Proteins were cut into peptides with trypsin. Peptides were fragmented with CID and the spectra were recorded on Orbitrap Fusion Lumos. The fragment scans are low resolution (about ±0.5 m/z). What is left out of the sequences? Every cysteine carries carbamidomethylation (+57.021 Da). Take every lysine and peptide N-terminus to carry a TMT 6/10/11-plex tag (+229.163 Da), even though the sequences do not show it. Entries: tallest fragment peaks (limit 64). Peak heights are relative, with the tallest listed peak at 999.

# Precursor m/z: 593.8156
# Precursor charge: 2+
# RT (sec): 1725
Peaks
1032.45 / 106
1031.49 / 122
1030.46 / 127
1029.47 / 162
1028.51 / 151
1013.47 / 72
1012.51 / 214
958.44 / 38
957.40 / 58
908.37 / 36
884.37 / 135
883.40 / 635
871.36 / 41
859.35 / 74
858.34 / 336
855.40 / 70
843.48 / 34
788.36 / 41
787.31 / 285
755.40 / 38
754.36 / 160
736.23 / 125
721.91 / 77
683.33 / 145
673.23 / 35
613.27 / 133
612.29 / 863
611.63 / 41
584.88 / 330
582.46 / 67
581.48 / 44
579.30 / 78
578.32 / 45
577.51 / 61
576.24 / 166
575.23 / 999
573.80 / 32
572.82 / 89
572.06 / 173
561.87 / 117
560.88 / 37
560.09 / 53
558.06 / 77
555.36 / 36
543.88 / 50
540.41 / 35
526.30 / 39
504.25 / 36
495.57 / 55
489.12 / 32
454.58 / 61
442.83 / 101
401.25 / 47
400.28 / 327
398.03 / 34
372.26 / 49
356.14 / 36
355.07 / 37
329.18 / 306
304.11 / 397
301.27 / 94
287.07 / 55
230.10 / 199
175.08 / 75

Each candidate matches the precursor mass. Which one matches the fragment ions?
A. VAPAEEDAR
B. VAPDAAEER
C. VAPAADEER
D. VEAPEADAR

Candidate B, VAPDAAEER.

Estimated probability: 99%
Identified fragments: 175.08 is y1 | 287.07 is y2-NH3 | 301.27 is a1 | 304.11 is y2 | 329.18 is b1 | 372.26 is a2 | 400.28 is b2 | 401.25 is b2+i | 504.25 is y4 | 575.23 is y5 | 576.24 is y5+i | 584.88 is precursor-H2O(2+) | 612.29 is b4 | 613.27 is b4+i | 673.23 is y6-NH3 | 683.33 is b5 | 754.36 is b6 | 755.40 is b6+i | 787.31 is y7 | 788.36 is y7+i | 855.40 is a7 | 858.34 is y8 | 859.35 is y8+i | 883.40 is b7 | 884.37 is b7+i | 1012.51 is b8 | 1013.47 is b8+i